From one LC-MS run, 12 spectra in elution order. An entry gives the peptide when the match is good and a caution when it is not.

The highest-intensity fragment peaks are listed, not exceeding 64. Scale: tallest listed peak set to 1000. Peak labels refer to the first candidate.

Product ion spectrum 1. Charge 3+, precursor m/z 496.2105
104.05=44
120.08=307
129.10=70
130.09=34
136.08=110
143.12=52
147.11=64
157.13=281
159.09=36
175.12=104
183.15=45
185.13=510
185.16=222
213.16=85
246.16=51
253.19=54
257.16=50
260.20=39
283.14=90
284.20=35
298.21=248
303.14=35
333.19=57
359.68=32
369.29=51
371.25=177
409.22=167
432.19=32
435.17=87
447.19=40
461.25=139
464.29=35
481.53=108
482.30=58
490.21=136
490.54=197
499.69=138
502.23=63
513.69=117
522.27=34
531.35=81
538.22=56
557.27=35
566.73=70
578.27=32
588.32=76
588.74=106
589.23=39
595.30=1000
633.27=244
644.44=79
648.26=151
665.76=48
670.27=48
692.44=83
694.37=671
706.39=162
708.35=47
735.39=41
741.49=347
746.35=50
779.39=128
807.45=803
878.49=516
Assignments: {"y1+ +R": 175.12, "y2+ +A": 246.16, "y3+ +S": 333.19, "y4+ +Q": 461.25, "y9++": 538.22, "y10++ +T": 588.74, "y11++ +Y": 670.27, "y11+++": 447.19, "a2+": 283.14, "precursor-H2O+++": 490.21, "precursor-NH3+++": 490.54, "imm F": 120.08, "imm Y": 136.08, "imm W": 159.09}
Possible peptides:
1) FYTFGGWEQSAR with a calcium ion in place of two protons (+37.947 Da); the site is not settled: 75%

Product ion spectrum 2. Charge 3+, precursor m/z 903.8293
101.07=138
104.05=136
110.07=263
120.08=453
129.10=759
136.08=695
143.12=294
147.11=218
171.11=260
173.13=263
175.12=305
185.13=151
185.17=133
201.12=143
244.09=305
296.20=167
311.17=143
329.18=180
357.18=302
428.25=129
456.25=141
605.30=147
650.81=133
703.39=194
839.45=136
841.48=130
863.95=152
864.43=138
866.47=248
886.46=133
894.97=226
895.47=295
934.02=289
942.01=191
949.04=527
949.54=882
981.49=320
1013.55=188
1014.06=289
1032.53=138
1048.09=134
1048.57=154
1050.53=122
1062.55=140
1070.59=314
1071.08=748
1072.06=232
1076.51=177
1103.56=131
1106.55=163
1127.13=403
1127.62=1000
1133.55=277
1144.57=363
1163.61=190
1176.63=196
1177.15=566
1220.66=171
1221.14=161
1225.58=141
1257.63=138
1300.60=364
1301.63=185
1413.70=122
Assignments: {"y1+ +R": 175.12, "y18++": 949.04, "y19++ +E": 1013.55, "y20++ +N[+0.9840]": 1071.08, "y21++ +L": 1127.62, "y22++ +V": 1177.15, "b3+ +ADG": 244.09, "b4+ +I": 357.18, "b5+ +V": 456.25, "y20-NH3++": 1062.55, "a4+": 329.18, "y18++ isotope": 949.54}
Possible peptides:
1) ADGIVLN[+0.9840]EPSVVAIETERNSVLAVGR: 60%
2) ADGIVLNEPSVVAIETERN[+0.9840]SVLAVGR: 20%
3) ADGIVLNEPSVVAIETERNSVLAVGR as its M+1 isotope: 10%
The 1 Da shift has two readings: isotope or deamidation.
Protein match: Cell shape-determining protein MreB (mreB-2, Q72BF5) | Residues: 28-53 | Protein's organism: Nitratidesulfovibrio vulgaris

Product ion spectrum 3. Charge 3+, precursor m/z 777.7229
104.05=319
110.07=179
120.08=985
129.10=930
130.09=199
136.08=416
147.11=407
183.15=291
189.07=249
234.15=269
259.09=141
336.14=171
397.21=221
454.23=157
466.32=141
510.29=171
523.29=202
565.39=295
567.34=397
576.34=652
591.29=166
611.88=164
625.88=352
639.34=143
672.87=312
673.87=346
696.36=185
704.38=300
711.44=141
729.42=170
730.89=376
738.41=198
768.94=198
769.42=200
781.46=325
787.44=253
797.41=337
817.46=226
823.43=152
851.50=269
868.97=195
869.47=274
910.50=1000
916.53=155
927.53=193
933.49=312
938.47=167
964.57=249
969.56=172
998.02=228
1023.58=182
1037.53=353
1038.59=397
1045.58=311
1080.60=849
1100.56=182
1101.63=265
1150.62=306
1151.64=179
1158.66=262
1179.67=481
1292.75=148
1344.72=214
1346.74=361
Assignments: {"y1+ +K": 147.11, "y6+": 823.43, "y7+ +D": 938.47, "y8+ +V": 1037.53, "y9+ +I": 1150.62, "y11+ +PV": 1346.74, "y11++": 673.87, "y12++ +N": 730.89, "y13++ +I": 787.44, "y14++ +Y": 868.97, "y15++ +E": 933.49, "y16++ +E": 998.02, "b2+ +MG": 189.07, "b3+ +F": 336.14, "y1-H2O+": 129.10, "y1-NH3+": 130.09, "imm M": 104.05, "imm F": 120.08, "imm Y": 136.08, "y14++ isotope": 869.47}
Possible peptides:
1) MGFEEYINPVIVDERDIYK as its M+1 isotope: 99%
Share of listed intensity explained: 37% | Cleavages seen: 12 of 18 | Protein match: O-phosphoserine--tRNA(Cys) ligase (sepS, Q6LZE1) | Residues: 62-80 | Protein's organism: Methanococcus maripaludis

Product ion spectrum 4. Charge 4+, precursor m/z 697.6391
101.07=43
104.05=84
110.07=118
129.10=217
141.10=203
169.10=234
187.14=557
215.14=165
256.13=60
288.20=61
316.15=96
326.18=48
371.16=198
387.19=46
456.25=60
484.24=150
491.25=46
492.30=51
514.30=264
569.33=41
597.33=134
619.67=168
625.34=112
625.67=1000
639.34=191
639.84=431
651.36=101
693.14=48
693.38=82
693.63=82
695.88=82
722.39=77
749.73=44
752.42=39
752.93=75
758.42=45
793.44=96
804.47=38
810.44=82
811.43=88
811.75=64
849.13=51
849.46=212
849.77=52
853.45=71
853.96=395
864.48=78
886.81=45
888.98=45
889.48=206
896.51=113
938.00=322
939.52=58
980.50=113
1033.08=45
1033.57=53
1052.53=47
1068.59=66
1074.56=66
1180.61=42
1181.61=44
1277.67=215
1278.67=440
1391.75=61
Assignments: {"y2+ +LR": 288.20, "y4+ +PE": 514.30, "y5+ +H": 651.36, "y5++": 326.18, "y6+ +A": 722.39, "y7+ +A": 793.44, "y8+ +A": 864.48, "y10+ +GM": 1052.53, "y11+ +Q": 1180.61, "y15++": 853.96, "y19++": 1074.56, "y20+++ +V": 749.73, "y22+++ +NA": 811.43, "y23+++ +I": 849.13, "y24+++ +L": 886.81, "b16++": 896.51, "b19++ +MAA": 1033.08, "b20++ +A": 1068.59, "b21+++ +H": 758.42, "precursor-NH3++++": 693.14, "imm Q": 101.07, "imm M": 104.05, "imm H": 110.07, "y23+++ isotope": 849.46, "y11+ isotope": 1181.61}
Possible peptides:
1) KLINAVENVVREQLQGMAAAHPELR as its M+1 isotope: 98%
Share of listed intensity explained: 27% | Cleavages seen: 15 of 24 | Protein match: phosphoenolpyruvate--glycerone phosphotransferase (DVU_0979, Q72DF0) | Residues: 3-27 | Protein's organism: Nitratidesulfovibrio vulgaris

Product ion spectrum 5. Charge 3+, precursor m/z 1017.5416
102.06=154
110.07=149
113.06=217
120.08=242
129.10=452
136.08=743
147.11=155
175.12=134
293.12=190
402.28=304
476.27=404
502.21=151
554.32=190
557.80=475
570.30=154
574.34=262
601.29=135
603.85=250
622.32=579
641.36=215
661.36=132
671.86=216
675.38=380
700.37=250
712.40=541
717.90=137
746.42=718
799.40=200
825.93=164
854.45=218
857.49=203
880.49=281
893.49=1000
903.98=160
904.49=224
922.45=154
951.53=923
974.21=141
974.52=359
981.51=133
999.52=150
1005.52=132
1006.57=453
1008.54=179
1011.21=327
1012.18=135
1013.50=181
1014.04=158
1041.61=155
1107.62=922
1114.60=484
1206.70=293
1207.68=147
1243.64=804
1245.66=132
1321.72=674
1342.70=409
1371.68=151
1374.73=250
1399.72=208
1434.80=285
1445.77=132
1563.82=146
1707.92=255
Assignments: {"y1+ +K": 147.11, "y3+ +RV": 402.28, "y5+ +GD": 574.34, "y6+ +T": 675.38, "y7+ +A": 746.42, "y8+ +F": 893.49, "y9+ +L": 1006.57, "y10+ +T": 1107.62, "y10++": 554.32, "y11+ +V": 1206.70, "y11++": 603.85, "y12+ +D": 1321.72, "y12++": 661.36, "y13+ +L": 1434.80, "y13++": 717.90, "y15++ +SE": 825.93, "y16+ +G": 1707.92, "y16++": 854.45, "y17++ +V": 903.98, "b5+": 641.36, "b6+ +A": 712.40, "b8+ +PA": 880.49, "b9+ +A": 951.53, "b9++": 476.27, "b10+ +Y": 1114.60, "b10++": 557.80, "b11+ +E": 1243.64, "b11++": 622.32, "b12+ +V": 1342.70, "b12++": 671.86, "b13+ +G": 1399.72, "b13++": 700.37, "b17++": 922.45, "y1-H2O+": 129.10, "b15-H2O++": 799.40, "a1+": 102.06, "precursor-H2O+++": 1011.21, "int. YE": 293.12, "imm F": 120.08, "imm Y": 136.08, "y17++ isotope": 904.49}
Possible peptides:
1) EIRLEAPAAYEVGSELDVTLFATGDRVK as its M+1 isotope: 99%
Share of listed intensity explained: 80% | Cleavages seen: 19 of 27 | Protein match: Large ribosomal subunit protein uL3 (rplC, Q72CI0) | Residues: 84-111 | Protein's organism: Nitratidesulfovibrio vulgaris

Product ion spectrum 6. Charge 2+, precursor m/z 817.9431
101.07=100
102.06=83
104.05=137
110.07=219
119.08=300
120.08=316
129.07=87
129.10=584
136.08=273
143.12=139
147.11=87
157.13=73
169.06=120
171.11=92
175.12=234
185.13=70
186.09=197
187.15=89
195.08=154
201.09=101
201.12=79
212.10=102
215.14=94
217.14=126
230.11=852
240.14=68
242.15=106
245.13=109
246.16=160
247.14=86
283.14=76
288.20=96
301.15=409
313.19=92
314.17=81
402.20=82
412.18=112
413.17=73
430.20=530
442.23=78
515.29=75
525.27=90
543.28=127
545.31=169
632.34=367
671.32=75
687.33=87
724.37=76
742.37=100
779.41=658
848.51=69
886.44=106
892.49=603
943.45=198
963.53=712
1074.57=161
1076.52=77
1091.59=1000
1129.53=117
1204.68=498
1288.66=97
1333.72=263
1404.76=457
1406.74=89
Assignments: {"y1+ +R": 175.12, "y2+ +A": 246.16, "y5+ +GLE": 545.31, "y6+ +S": 632.34, "y7+ +F": 779.41, "y8+ +L": 892.49, "y9+ +A": 963.53, "y10+ +Q": 1091.59, "y11+ +I": 1204.68, "y12+ +E": 1333.72, "y13+ +A": 1404.76, "b2+ +TQ": 230.11, "b3+ +A": 301.15, "b4+ +E": 430.20, "b5+ +I": 543.28, "b7+ +QA": 742.37, "y10-NH3+": 1074.57, "b2-H2O+": 212.10, "b3-H2O+": 283.14, "b4-H2O+": 412.18, "b5-H2O+": 525.27, "b7-H2O+": 724.37, "a4+": 402.20, "a5+": 515.29, "int. GL-CO": 143.12, "int. AL-CO": 157.13, "int. GL": 171.11, "int. AL": 185.13, "int. AE": 201.09, "int. IQ": 242.15, "int. IQA": 313.19, "int. AEI": 314.17, "int. QAEI": 442.23, "imm Q": 101.07, "imm E": 102.06, "imm F": 120.08}
Possible peptides:
1) TQAEIQALFSGLEAR as its M+1 isotope: 99%
Share of listed intensity explained: 70% | Cleavages seen: 11 of 14 | Protein match: RNA polymerase sigma factor SigA (rpoD, Q72B50) | Residues: 275-289 | Protein's organism: Nitratidesulfovibrio vulgaris

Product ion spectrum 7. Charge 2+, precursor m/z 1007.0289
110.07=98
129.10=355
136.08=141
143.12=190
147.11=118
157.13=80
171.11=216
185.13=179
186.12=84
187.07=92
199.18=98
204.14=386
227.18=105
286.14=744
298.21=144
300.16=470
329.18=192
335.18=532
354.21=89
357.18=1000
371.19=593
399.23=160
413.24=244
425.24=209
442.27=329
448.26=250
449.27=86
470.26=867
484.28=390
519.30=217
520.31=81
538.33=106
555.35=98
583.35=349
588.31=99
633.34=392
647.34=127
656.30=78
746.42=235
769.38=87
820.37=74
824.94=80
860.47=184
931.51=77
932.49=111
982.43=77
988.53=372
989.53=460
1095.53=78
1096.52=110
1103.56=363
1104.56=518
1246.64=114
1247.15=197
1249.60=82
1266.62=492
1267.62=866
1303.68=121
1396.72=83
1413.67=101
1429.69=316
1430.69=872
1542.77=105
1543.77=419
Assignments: {"y1+ +K": 147.11, "y2+ +G": 204.14, "y3+ +M": 335.18, "y4+ +I": 448.26, "y5+ +A": 519.30, "y6+ +N": 633.34, "y8+ +NL": 860.47, "y9+ +A": 931.51, "y10+ +G": 988.53, "y11+ +D": 1103.56, "y13+ +YY": 1429.69, "y14+ +L": 1542.77, "b2+ +AV": 171.11, "b3+ +D": 286.14, "b4+ +A": 357.18, "b5+ +L": 470.26, "b6+ +L": 583.35, "y1-H2O+": 129.10, "y2-H2O+": 186.12, "y12-NH3+": 1249.60, "a2+": 143.12, "a4+": 329.18, "a5+": 442.27, "a6+": 555.35, "int. AL-CO": 157.13, "int. AL": 185.13, "int. DA": 187.07, "int. LL-CO": 199.18, "int. LL": 227.18, "int. ALL": 298.21, "int. DAL": 300.16, "int. VDAL": 399.23, "int. DALL": 413.24, "imm Y": 136.08, "y10+ isotope": 989.53, "y11+ isotope": 1104.56, "y13+ isotope": 1430.69, "y14+ isotope": 1543.77}
Possible peptides:
1) AVDALLYYDGANLNAIMGK as its M+1 isotope: 90%
Share of listed intensity explained: 71% | Cleavages seen: 15 of 18 | Protein match: glycine dehydrogenase (aminomethyl-transferring) (gcvPB, Q72C60) | Residues: 233-251 | Protein's organism: Nitratidesulfovibrio vulgaris

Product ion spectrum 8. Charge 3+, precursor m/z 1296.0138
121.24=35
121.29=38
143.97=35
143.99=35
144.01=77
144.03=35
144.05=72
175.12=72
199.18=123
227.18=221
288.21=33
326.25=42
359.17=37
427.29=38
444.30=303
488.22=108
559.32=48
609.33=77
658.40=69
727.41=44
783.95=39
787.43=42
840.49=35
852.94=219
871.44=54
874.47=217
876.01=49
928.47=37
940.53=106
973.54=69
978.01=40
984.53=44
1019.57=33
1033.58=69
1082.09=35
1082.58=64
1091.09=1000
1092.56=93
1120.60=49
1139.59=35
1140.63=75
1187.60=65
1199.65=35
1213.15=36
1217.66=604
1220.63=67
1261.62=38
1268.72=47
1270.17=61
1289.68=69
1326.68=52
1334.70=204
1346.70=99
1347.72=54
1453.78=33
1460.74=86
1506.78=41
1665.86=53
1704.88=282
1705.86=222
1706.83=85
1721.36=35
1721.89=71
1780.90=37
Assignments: {"y1+ +R": 175.12, "y2+ +I": 288.21, "y4+ +GV": 444.30, "y5+ +D": 559.32, "y6+ +V": 658.40, "y7+ +E": 787.43, "y8+ +S": 874.47, "y9+ +V": 973.54, "y10+ +F": 1120.60, "y11+ +P": 1217.66, "y11++": 609.33, "y12+ +E": 1346.70, "y13+ +N": 1460.74, "y15+ +PF": 1704.88, "y15++": 852.94, "b2+ +LL": 227.18, "b3+ +V": 326.25, "b4+ +T": 427.29, "b8+": 871.44, "b9+ +I": 984.53, "b10+ +R": 1140.63, "b11+ +K": 1268.72, "b13+ +GQ": 1453.78, "b13++": 727.41, "b14++ +I": 783.95, "b15++ +L": 840.49, "b16++ +A": 876.01, "b17++ +E": 940.53, "b18++ +W": 1033.58, "b19++ +D": 1091.09, "b20++ +P": 1139.59, "b21++ +F": 1213.15, "b22++ +N": 1270.17, "b23++ +E": 1334.70, "b30++": 1721.36, "y11-H2O+": 1199.65, "b19-H2O++": 1082.09, "b19-NH3++": 1082.58, "a2+": 199.18, "precursor-H2O+++": 1289.68, "int. PFN": 359.17, "int. PFNE": 488.22}
Possible peptides:
1) LLVTEGEEIRKGQILAEWDPFNEPFVSEVDGVIR as its M+1 isotope: 99%
Share of listed intensity explained: 79% | Cleavages seen: 27 of 33 | Protein match: DNA-directed RNA polymerase subunit beta' (rpoC, Q727C6) | Residues: 998-1031 | Protein's organism: Nitratidesulfovibrio vulgaris

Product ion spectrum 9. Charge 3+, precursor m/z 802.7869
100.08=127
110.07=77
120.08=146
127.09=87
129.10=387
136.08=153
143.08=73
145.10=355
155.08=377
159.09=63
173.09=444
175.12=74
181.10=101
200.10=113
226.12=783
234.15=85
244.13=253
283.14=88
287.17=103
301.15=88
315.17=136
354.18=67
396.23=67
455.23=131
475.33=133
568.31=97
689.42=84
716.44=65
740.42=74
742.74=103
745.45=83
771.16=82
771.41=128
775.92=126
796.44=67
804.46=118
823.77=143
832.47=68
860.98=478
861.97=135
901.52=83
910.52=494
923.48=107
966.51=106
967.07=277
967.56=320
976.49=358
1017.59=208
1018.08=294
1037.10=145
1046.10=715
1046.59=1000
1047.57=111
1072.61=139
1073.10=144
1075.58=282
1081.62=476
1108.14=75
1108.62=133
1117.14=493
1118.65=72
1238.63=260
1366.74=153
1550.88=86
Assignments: {"y2+ +SK": 234.15, "y4+ +KI": 475.33, "y6+ +VD": 689.42, "y7+ +D": 804.46, "y9+ +GD": 976.49, "y10+ +V": 1075.58, "y11+ +Y": 1238.63, "y12+ +K": 1366.74, "y13++ +L": 740.42, "y14+ +A": 1550.88, "y14++": 775.92, "y15++ +I": 832.47, "y16++ +G": 860.98, "y17++ +V": 910.52, "y18++ +I": 967.07, "y19++ +T": 1017.59, "y20++ +G": 1046.10, "y21++ +A": 1081.62, "y22++ +A": 1117.14, "b2+ +AT": 173.09, "b3+ +A": 244.13, "b4+ +A": 315.17, "y1-H2O+": 129.10, "y5-NH3++": 287.17, "y17-H2O++": 901.52, "y20-H2O++": 1037.10, "y21-H2O++": 1072.61, "y21-NH3++": 1073.10, "y22-H2O++": 1108.14, "y22-NH3++": 1108.62, "b2-H2O+": 155.08, "b3-H2O+": 226.12, "b5-H2O+": 354.18, "b6-H2O+": 455.23, "b7-H2O+": 568.31, "a2+": 145.10, "precursor-H2O+++": 796.44, "int. AA": 143.08, "int. AAG": 200.10, "int. TAAG": 301.15, "imm Y": 136.08, "y20++ isotope": 1046.59}
Possible peptides:
1) ATAAGTIVGIALKYVGDDVDKISK as its M+1 isotope: 99%
Share of listed intensity explained: 80% | Cleavages seen: 18 of 23 | Protein match: S-layer protein (slp, Q6M088) | Residues: 404-427 | Protein's organism: Methanococcus maripaludis

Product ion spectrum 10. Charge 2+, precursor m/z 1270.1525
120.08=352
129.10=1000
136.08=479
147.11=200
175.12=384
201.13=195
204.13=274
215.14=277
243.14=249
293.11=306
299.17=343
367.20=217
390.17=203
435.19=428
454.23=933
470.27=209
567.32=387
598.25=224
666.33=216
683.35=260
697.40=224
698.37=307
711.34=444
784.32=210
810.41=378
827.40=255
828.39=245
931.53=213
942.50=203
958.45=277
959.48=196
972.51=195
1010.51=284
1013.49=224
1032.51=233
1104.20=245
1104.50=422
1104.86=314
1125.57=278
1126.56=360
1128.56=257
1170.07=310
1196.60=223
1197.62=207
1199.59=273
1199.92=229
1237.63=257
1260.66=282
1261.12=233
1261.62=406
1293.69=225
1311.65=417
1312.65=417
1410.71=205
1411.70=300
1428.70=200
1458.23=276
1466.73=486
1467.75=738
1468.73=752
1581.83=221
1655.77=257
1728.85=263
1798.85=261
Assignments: {"y1+ +K": 147.11, "y2+ +G": 204.13, "y3+ +Y": 367.20, "y4+ +S": 454.23, "y5+ +I": 567.32, "y6+ +M": 698.37, "y7+ +E": 827.40, "y10+ +GQL": 1125.57, "y11+ +A": 1196.60, "y14+ +GVN": 1466.73, "b4+": 435.19, "b5+ +Y": 598.25, "b6+ +L": 711.34, "b7+ +V": 810.41, "b13+": 1411.70, "b14+ +G": 1468.73, "y1-H2O+": 129.10, "a6+": 683.35, "int. GQL": 299.17, "imm Y": 136.08}
Possible peptides:
1) AAYEYLVM[+15.9949]LGVNAGQLEMISYGK as its M+3 isotope: 85%
Share of listed intensity explained: 40% | Cleavages seen: 15 of 22 | Protein match: Peptidoglycan-associated lipoprotein (pal, Q726K3) | Residues: 120-142 | Protein's organism: Nitratidesulfovibrio vulgaris

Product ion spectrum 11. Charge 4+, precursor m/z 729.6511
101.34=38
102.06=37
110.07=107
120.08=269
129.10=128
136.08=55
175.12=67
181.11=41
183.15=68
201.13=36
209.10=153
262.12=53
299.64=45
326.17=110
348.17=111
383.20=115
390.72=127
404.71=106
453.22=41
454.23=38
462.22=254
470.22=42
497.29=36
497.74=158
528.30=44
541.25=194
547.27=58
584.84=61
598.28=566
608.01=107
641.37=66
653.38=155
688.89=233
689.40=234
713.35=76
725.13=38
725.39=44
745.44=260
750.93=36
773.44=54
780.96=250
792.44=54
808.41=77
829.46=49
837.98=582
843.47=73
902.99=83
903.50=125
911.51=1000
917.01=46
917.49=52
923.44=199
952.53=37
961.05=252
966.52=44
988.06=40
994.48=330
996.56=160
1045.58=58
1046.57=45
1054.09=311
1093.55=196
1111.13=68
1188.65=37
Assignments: {"y1+ +R": 175.12, "y9++": 528.30, "y10++ +I": 584.84, "y11++ +H": 653.38, "y12++ +A": 688.89, "y13++ +I": 745.44, "y13+++": 497.29, "y14++ +A": 780.96, "y15++ +N": 837.98, "y16++ +F": 911.51, "y16+++": 608.01, "y17++ +V": 961.05, "y18++ +A": 996.56, "y19++ +D": 1054.09, "b2+ +HA": 209.10, "b5+ +GFG": 470.22, "b6+ +A": 541.25, "b7+ +G": 598.28, "b7++": 299.64, "b8++ +P": 348.17, "b9+ +I": 808.41, "b9++": 404.71, "b10+ +D": 923.44, "b10++": 462.22, "b11+ +A": 994.48, "b11++": 497.74, "b12+ +V": 1093.55, "b12++": 547.27, "b15++ +FNA": 713.35, "y6-H2O+": 725.39, "y15-NH3++": 829.46, "y16-NH3++": 902.99, "y17-NH3++": 952.53, "y18-NH3++": 988.06, "b10-H2O++": 453.22, "a2+": 181.11, "precursor-NH3++++": 725.13, "int. FN": 262.12, "int. PID": 326.17, "int. GPID": 383.20, "imm E": 102.06, "imm H": 110.07, "imm F": 120.08, "y12++ isotope": 689.40}
Possible peptides:
1) HAGFGAGPIDAVFNAIAHIVGRTPQLER as its M+1 isotope: 99%
Share of listed intensity explained: 86% | Cleavages seen: 17 of 27 | Protein match: 2-isopropylmalate synthase (leuA, Q726X5) | Residues: 421-448 | Protein's organism: Nitratidesulfovibrio vulgaris

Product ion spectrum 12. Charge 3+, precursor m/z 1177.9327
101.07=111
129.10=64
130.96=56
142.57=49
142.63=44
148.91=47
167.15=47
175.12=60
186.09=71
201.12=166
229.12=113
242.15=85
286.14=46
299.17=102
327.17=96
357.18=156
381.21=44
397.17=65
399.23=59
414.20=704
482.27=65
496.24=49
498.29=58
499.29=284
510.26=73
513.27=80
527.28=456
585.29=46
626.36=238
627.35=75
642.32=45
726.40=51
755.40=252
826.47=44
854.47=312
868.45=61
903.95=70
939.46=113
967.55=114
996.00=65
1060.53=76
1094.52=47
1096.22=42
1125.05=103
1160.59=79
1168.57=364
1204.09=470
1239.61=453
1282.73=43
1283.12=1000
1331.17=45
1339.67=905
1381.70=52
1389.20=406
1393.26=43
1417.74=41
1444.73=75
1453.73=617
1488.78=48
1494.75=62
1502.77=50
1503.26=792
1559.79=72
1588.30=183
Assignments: {"y1+ +R": 175.12, "y16++": 903.95, "y17++ +A": 939.46, "y18++ +L": 996.00, "y19++ +E": 1060.53, "y20++ +E": 1125.05, "y21++ +S": 1168.57, "y22++ +A": 1204.09, "y23++ +A": 1239.61, "y24++ +S": 1283.12, "y25++ +I": 1339.67, "y26++ +V": 1389.20, "y27++ +E": 1453.73, "y28++ +V": 1503.26, "y29++ +I": 1559.79, "y30++ +G": 1588.30, "b2+ +DL": 229.12, "b3+ +Q": 357.18, "b4+ +G": 414.20, "b5+ +I": 527.28, "b6+ +V": 626.36, "b7+ +E": 755.40, "b8+ +V": 854.47, "b9+ +I": 967.55, "y25-NH3++": 1331.17, "y27-H2O++": 1444.73, "y28-NH3++": 1494.75, "b4-NH3+": 397.17, "b5-NH3+": 510.26, "a2+": 201.12, "a5+": 499.29, "a8+": 826.47, "int. QG": 186.09, "int. LQ": 242.15, "int. LQG": 299.17, "int. GIVE": 399.23, "imm Q": 101.07}
Possible peptides:
1) DLQGIVEVISAASEELAAQIEQASRGAEFQSQ[+0.9840]R: 25%
2) DLQGIVEVISAASEELAAQIEQ[+0.9840]ASRGAEFQSQR: 25%
3) DLQGIVEVISAASEELAAQ[+0.9840]IEQASRGAEFQSQR: 20%
4) DLQGIVEVISAASEELAAQIEQASRGAEFQ[+0.9840]SQR: 20%
Too few site-determining ions to place the modification firmly.
Protein match: Methyl-accepting chemotaxis protein (DVU_1857, Q72AY3) | Residues: 416-448 | Protein's organism: Nitratidesulfovibrio vulgaris

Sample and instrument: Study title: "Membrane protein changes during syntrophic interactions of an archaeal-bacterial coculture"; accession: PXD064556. Organisms in this study: Nitratidesulfovibrio vulgaris str. Hildenborough and Methanococcus maripaludis S2. Sample conditions: material: whole cells; medium: CCMA medium, anaerobic, 37 °C; time: stationary phase. Digestion enzyme: trypsin. Fragment spectra were generated by HCD and measured on Orbitrap Exploris 480.